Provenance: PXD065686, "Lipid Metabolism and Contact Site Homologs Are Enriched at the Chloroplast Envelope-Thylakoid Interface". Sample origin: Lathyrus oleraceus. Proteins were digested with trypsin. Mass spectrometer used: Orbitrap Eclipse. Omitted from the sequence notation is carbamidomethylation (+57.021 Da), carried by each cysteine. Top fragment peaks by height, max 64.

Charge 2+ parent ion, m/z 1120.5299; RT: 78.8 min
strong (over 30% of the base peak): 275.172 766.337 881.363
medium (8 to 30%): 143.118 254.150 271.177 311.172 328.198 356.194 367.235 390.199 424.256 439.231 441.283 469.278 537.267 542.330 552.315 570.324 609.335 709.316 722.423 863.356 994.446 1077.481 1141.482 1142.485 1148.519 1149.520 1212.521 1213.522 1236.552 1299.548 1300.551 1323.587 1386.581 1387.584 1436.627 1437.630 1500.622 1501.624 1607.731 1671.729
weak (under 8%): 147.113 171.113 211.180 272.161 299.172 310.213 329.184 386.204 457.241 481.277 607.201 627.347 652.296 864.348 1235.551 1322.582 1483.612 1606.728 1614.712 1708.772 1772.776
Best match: GLAGGLTGLNSSAM(+15.99)IDGGDFDGAK - almost certain
Modifications: oxidation on M14
Theoretical neutral mass: 2239.0427 Da
Mass error: +1.1 ppm
Backbone bonds with an ion: 20 of 23
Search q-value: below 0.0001
Neutral mass: 2239.045 Da
Fragment annotation:
| m/z | ion |
|---|---|
| 147.113 | y1 |
| 275.172 | y3 |
| 390.199 | y4 |
| 537.267 | y5 |
| 652.296 | y6 |
| 709.316 | y7 |
| 766.337 | y8 |
| 881.363 | y9 |
| 994.446 | y10 |
| 1141.482 | y11 |
| 1212.521 | y12 |
| 1299.548 | y13 |
| 1386.581 | y14 |
| 1500.622 | y15 |
| 171.113 | b2 |
| 299.172 | b4 |
| 356.194 | b5 |
| 469.278 | b6 |
| 570.324 | b7 |
| 627.347 | b8 |
| 863.356 | y9-H2O |
| 1077.481 | y11-CH4SO |
| 1148.519 | y12-CH4SO |
| 1235.551 | y13-CH4SO |
| 1322.582 | y14-CH4SO |
| 1436.627 | y15-CH4SO |
| 1483.612 | y15-NH3 |
| 1606.728 | y17-CH4SO |
| 552.315 | b7-H2O |
| 609.335 | b8-H2O |
| 722.423 | b9-H2O |
| 143.118 | a2 |
| 271.177 | a4 |
| 328.198 | a5 |
| 441.283 | a6 |
| 542.330 | a7 |
| 254.150 | internal GLT-H2O |
| 272.161 | internal GLT |
| 329.184 | internal GGLT |
| 386.204 | internal TGLN |
| 1142.485 | y11 iso1 |
| 1149.520 | y12-CH4SO iso1 |
| 1213.522 | y12 iso1 |
| 1236.552 | y13-CH4SO iso1 |
| 1300.551 | y13 iso1 |
| 1387.584 | y14 iso1 |